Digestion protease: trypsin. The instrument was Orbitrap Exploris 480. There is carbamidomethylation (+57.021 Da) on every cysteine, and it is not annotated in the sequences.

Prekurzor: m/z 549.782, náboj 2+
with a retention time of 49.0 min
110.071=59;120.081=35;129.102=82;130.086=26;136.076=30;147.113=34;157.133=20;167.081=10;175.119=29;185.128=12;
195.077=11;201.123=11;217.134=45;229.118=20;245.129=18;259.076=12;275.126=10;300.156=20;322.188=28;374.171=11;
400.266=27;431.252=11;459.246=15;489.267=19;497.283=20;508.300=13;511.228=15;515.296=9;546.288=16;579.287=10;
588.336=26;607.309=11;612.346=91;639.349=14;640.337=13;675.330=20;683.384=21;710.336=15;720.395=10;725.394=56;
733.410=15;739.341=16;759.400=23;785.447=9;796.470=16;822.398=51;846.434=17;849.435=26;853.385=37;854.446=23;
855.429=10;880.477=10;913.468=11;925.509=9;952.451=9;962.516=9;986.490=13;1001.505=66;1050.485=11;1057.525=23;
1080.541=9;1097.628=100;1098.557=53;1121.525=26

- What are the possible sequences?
  1. PFEHVENVK: 99%

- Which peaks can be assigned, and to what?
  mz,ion
147.113,y1 +K
489.267,y4 +ENV
588.336,y5 +V
725.394,y6 +H
1001.505,y8 +FE
245.129,b2 +PF
374.171,b3 +E
511.228,b4 +H
739.341,b6 +VE
853.385,b7 +N
952.451,b8 +V
129.102,y1-H2O
130.086,y1-NH3
217.134,a2
1098.557,parent
110.071,immonium H
120.081,immonium F

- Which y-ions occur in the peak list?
  y1, y4, y5, y6 and y8.

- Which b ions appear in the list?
  b2, b3, b4, b6, b7 and b8.

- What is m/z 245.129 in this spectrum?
  The peak at m/z 245.129 is assigned to b2, which represents the first 2 residues (PF), charge 1+.